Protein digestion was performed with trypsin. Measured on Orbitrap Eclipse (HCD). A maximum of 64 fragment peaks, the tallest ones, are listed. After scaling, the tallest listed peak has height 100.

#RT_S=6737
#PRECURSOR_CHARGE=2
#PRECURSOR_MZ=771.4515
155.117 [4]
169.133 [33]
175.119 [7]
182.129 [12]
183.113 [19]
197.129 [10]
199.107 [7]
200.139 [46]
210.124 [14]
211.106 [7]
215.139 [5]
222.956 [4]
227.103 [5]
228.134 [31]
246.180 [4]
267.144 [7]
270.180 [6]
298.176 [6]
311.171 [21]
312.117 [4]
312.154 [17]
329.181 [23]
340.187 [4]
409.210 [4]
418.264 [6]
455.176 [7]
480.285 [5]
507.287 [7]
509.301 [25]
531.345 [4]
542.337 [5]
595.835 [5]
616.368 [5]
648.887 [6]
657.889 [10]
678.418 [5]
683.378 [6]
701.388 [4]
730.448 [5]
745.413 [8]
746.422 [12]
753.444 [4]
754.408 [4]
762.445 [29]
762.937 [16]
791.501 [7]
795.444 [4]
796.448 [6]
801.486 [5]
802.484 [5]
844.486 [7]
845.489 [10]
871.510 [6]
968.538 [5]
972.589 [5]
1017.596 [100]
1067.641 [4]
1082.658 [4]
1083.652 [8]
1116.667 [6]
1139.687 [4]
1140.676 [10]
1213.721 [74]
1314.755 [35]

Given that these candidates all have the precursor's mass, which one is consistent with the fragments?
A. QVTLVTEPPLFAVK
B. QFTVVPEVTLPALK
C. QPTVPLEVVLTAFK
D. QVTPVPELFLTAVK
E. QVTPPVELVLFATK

Option D. Matched b and y ions by option: 6 for A, 0 for B, 2 for C, 13 for D and 8 for E.

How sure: firm, 99%
Ion assignments: 169.13: int(PV-CO), 197.13: int(PV), 199.11: int(TP), 200.14: a2, 210.12: b2-H2O, 211.11: b2-NH3, 215.14: int(LT), 227.10: int(PE), 228.13: b2, 246.18: y2, 298.18: int(VTP), 311.17: b3-H2O, 312.15: b3-NH3, 329.18: b3, 340.19: int(PEL), 409.21: b4-NH3, 418.26: y4, 507.29: b5-H2O, 509.30: y9 2+, 531.35: y5, 648.89: y12-H2O 2+, 657.89: y12 2+, 678.42: y6, 683.38: int(PVPELF), 701.39: int(PELFLT), 762.45: prec-H2O 2+, 762.94: prec-NH3 2+, 791.50: y7, 1017.60: y9, 1116.67: y10, 1213.72: y11, 1314.76: y12